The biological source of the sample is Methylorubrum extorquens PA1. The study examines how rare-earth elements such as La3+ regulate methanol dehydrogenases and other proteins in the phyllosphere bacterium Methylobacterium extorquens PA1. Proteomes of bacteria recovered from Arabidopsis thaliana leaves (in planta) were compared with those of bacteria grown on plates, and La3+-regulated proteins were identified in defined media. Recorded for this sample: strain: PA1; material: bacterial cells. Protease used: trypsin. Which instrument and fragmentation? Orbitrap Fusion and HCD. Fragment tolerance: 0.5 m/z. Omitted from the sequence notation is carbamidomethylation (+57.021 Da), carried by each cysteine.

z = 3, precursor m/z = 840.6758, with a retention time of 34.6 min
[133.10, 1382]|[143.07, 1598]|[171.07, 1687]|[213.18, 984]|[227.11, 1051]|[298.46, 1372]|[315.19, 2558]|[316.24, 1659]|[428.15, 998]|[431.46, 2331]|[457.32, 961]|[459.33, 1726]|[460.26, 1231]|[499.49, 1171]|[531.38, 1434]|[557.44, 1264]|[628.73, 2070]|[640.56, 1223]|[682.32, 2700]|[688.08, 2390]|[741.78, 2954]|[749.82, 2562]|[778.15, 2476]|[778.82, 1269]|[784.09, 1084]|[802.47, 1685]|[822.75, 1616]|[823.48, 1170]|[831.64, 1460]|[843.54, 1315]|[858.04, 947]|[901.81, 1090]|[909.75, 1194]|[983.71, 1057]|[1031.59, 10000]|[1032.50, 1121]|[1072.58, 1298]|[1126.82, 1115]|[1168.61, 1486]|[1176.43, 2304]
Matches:
1. AVAGCPYSCSPDSPAEACPHCAR 0.90
PTMs: only the fixed ones | Monoisotopic mass: 2519.0086 Da | Precursor mass error: -1.2 ppm | Explained intensity: 38% | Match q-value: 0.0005 | Protein match: Mg-protoporphyrin IX chelatase (bchI, A0AAX3W8N2) | Location: 57-79 | Residues whose order the peaks leave open: A1-V2, A3-C5, P6-Y7, S10-D12, P14-C18, P19-R23
Annotated peaks:
- a2, 143.07
- b2, 171.07
- b5, 459.33
- y11++, 628.73
- y5, 640.56
- y18+++, 688.08
- y14++, 778.15
- y15++, 858.04
- y16++, 901.81
- y18++, 1031.59
- y10, 1168.61